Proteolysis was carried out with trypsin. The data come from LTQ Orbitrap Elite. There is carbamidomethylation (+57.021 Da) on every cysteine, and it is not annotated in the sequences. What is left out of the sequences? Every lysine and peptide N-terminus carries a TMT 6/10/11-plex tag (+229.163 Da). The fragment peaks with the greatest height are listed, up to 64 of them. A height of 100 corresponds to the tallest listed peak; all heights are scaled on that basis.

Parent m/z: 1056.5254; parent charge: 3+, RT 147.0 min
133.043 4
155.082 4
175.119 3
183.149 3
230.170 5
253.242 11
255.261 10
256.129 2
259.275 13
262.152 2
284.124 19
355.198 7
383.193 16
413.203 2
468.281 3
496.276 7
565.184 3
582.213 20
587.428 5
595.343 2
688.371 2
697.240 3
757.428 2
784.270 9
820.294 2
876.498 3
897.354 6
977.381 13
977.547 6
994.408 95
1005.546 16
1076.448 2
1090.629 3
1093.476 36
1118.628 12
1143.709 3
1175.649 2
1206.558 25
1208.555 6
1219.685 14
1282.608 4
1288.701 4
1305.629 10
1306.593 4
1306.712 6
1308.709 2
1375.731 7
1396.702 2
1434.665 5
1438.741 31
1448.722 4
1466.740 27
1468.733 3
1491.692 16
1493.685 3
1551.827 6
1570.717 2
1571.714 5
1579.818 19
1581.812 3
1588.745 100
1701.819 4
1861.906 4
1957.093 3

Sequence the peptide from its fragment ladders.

Converting the precursor at m/z 1056.5254 (3+) to neutral mass gives 3166.554 Da.

The y series is read from the C-terminus and starts from water plus a proton (19.018):
y1 175.119: +156.101 = R
y2 262.152: +87.033 = S
y4 582.213: +320.061 = possibly C(+57.02) + C(+57.02)
y5 697.240: +115.027 = D
y6 784.270: +87.030 = S
y7 897.354: +113.084 = L/I
y8 994.408: +97.054 = P
y9 1093.476: +99.068 = V
y10 1206.558: +113.082 = L/I
y11 1305.629: +99.071 = V
y12 1434.665: +129.036 = E
y13 1491.692: +57.027 = G
y14 1588.745: +97.053 = P
y15 1701.819: +113.074 = L/I
Subtracting the last y ion from MH+: 1465.74 = an unassigned stretch

b series read N-terminus first; origin at a proton (1.007):
b1 587.428: +586.421 = K(+229.16) with the terminal +229.16
b3 876.498: +289.070 = a gap that may be C(+57.02) + E (this step gives no order)
b4 1005.546: +129.048 = E
b5 1118.628: +113.082 = L/I
b6 1219.685: +101.057 = T
b7 1306.712: +87.027 = S
b8 1466.740: +160.028 = C(+57.02)
b9 1579.818: +113.078 = L/I

So far the sequence reads K[gap 289.070]ELTSCLPGEVLVPLSD[gap 320.061]SR, with masses in place of the unread parts. L stands for leucine or isoleucine, which have the same mass.

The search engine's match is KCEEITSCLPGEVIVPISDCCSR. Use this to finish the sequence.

The gap of 289.070 is C(+57.02)E, calculated 289.073.
The gap of 320.061 is C(+57.02)C(+57.02), calculated 320.061.
The peptide's calculated mass is 3166.554 Da.

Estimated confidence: 99%
Assigned peaks: immonium C(cam) = 133.043; int. PG = 155.082; y1 = 175.119; whole tag = 230.170; y2 = 262.152; int. PGE = 284.124; int. PGEV = 383.193; int. PISD = 413.203; int. PGEVI = 496.276; y4-NH3 = 565.184; y4 = 582.213; b1 = 587.428; int. PGEVIV = 595.343; y5 = 697.240; y6 = 784.270; b3 = 876.498; y7 = 897.354; y8-NH3 = 977.381; a4 = 977.547; y8 = 994.408; b4 = 1005.546; y9-NH3 = 1076.448; a5 = 1090.629; y9 = 1093.476; b5 = 1118.628; y10 = 1206.558; b6 = 1219.685; b7-H2O = 1288.701; y11 = 1305.629; b7 = 1306.712; y12 = 1434.665; a8 = 1438.741; b8-H2O = 1448.722; b8 = 1466.740; y13 = 1491.692; a9 = 1551.827; y14-NH3 = 1571.714; b9 = 1579.818; y14 = 1588.745; y15 = 1701.819